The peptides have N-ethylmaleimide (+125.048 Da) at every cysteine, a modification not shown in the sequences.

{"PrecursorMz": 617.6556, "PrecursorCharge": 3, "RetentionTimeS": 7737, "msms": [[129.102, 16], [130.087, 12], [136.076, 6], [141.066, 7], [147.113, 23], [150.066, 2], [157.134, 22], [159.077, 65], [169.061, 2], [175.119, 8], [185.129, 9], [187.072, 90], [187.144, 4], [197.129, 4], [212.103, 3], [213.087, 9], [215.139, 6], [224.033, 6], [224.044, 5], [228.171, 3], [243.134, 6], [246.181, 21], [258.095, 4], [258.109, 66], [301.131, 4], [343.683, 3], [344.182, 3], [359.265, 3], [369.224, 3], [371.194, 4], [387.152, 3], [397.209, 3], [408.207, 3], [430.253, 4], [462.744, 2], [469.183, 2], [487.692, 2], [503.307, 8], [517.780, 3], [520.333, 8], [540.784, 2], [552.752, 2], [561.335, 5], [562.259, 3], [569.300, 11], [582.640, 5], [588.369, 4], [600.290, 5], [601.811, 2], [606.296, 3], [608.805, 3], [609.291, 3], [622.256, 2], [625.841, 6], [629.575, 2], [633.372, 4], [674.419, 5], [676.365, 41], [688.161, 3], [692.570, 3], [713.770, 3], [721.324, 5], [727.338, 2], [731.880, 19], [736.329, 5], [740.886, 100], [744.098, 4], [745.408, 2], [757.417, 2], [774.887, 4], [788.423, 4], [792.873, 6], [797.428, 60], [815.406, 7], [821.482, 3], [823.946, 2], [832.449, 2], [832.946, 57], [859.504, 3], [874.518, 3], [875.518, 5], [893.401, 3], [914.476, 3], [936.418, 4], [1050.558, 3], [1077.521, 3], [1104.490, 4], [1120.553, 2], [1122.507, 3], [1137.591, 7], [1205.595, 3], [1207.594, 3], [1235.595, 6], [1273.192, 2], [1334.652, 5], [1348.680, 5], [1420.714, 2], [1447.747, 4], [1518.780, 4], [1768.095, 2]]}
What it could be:
#1 DAAIETIYDRDQTIVK - 0.99
Modified residues: none | Chemical formula: C80H131N21O29 | Calculated monoisotopic mass: 1849.9422 Da | Error: +1.5 ppm | Matched intensity: 73% | From protein: Dynactin subunit 1 (DCTN1-p150, P13496) | Protein positions: 527-542 | Residues whose order the peaks leave open: D1-A2, Y8-D9, R10-D11, Q12-T13
Labelled peaks:
147.11 → y1 +K
246.18 → y2 +V
359.27 → y3 +I
588.37 → y5 +QT
859.50 → y7 +RD
430.25 → y7++
1137.59 → y9 +YD
569.30 → y9++
625.84 → y10++ +I
676.37 → y11++ +T
740.89 → y12++ +E
797.43 → y13++ +I
832.95 → y14++ +A
187.07 → b2 +DA
258.11 → b3 +A
371.19 → b4 +I
129.10 → y1-H2O
130.09 → y1-NH3
228.17 → y2-H2O
731.88 → y12-H2O++
788.42 → y13-H2O++
823.95 → y14-H2O++
169.06 → b2-H2O
159.08 → a2
157.13 → int AI-CO
185.13 → int AI
187.14 → int TI-CO
197.13 → int TI-H2O
215.14 → int TI
243.13 → int IE
344.18 → int IET
136.08 → imm Y

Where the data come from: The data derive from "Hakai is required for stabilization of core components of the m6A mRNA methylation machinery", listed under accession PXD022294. Sample species: Drosophila melanogaster. Conditions of this sample: strain: S2R+; material: cells; genotype: control knockdown (lacZ dsRNA). Enzymatic digestion was performed using trypsin. Peptides were fragmented with HCD and the spectra were recorded on Q Exactive Plus.